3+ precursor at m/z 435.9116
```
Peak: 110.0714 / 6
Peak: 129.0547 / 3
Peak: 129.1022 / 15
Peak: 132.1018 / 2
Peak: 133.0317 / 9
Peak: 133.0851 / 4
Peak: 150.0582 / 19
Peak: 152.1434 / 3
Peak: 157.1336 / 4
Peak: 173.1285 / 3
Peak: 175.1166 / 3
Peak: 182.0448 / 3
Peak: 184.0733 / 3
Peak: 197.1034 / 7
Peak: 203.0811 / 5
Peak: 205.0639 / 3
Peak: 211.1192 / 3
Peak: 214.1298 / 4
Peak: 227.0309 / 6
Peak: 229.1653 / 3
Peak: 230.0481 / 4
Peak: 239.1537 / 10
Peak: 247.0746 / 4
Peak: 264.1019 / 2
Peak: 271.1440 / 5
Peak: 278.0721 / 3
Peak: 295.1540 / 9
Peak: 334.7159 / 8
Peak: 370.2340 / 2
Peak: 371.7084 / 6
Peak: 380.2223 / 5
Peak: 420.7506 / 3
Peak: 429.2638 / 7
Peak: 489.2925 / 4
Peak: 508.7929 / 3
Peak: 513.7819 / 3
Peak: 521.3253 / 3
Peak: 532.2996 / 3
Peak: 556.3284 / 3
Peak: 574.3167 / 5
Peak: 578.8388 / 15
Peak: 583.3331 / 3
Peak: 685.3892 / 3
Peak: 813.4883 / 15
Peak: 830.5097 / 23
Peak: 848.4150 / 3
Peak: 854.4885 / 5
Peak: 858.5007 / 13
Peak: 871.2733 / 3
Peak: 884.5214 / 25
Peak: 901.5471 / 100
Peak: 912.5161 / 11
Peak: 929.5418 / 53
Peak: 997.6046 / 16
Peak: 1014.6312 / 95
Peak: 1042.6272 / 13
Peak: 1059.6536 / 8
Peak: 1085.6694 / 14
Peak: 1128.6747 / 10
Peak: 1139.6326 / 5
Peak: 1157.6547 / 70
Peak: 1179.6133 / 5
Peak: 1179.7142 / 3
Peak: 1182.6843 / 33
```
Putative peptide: GRFGRKGVAINM
Match confidence: near certain
Mass error: -0.4 ppm
Backbone bonds with an ion: 7 of 11
Taxon: Homo sapiens
Neutral mass: 1304.713 Da
Residues whose order the peaks leave open: G1-R2, F3-R5, K6-G7
Marked peaks:
150.06  y(1)+
197.10  b(2)-NH3+
214.13  b(2)+
247.07  y(2)-NH3+
264.10  y(2)+
371.71  b(7)-NH3++
380.22  b(7)++
420.75  b(8)-H2O++
489.29  internal FGRK
574.32  b(5)+
578.84  b(11)++
685.39  b(6)-NH3+
830.51  a(8)+
858.50  b(8)+
901.55  a(9)+
912.52  b(9)-NH3+
929.54  b(9)+
1014.63  a(10)+
1042.63  b(10)+
1139.63  b(11)-NH3+

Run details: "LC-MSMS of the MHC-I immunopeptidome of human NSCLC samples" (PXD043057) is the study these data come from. The sample was sourced from Homo sapiens. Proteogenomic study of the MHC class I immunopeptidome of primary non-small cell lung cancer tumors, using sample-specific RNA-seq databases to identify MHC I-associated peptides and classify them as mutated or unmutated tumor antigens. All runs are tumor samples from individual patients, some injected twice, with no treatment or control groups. Take into account that no protease digestion was applied to these peptides. Acquisition was done on orbitrap.